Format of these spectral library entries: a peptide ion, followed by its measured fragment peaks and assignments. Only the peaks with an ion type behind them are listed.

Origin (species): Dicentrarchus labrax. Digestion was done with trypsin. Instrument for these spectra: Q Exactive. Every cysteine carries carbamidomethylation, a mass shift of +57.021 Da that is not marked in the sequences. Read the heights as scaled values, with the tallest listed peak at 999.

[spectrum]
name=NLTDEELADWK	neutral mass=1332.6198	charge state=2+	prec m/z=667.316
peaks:
(102.055,133) [imm. E],
(129.102,151) [y_1-H2O],
(130.086,131) [y_1-NH3],
(147.113,153) [y_1],
(159.092,113) [imm. W],
(200.139,999) [a_2],
(211.108,61) [b_2-NH3],
(228.134,255) [b_2],
(300.155,60) [int LAD],
(316.165,76) [y_2-NH3],
(329.182,52) [b_3],
(333.192,425) [y_2],
(374.119,65) [int DEE],
(448.219,130) [y_3],
(475.167,63) [int TDEE],
(519.256,153) [y_4],
(632.342,102) [y_5],
(761.383,67) [y_6],
(890.422,93) [y_7],
(1005.453,134) [y_8],
(1106.500,276) [y_9]
Est. probability: 99%

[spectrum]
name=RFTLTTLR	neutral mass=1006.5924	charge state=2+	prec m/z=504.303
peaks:
(74.061,114) [imm. T],
(86.097,999) [imm. L/I],
(112.087,159) [imm. R-NH3],
(120.081,71) [imm. F],
(157.108,155) [y_1-H2O],
(158.092,162) [y_1-NH3],
(175.119,703) [y_1],
(187.144,54) [int TL-CO],
(215.139,60) [int TL],
(271.176,66) [y_2-NH3],
(276.182,24) [a_2],
(287.149,43) [b_2-NH3],
(288.203,30) [y_2],
(351.701,33) [b_6-H2O 2+],
(405.223,32) [b_3],
(490.299,40) [y_4],
(495.298,90) [parent-H2O 2+],
(495.790,577) [parent-NH3 2+],
(518.309,65) [b_4],
(601.344,53) [b_5-H2O],
(603.382,54) [y_5],
(619.356,39) [b_5],
(692.408,38) [a_6],
(702.393,54) [b_6-H2O],
(704.429,114) [y_6],
(720.402,157) [b_6],
(805.492,94) [a_7],
(833.487,80) [b_7],
(851.497,103) [y_7]
Est. probability: 99%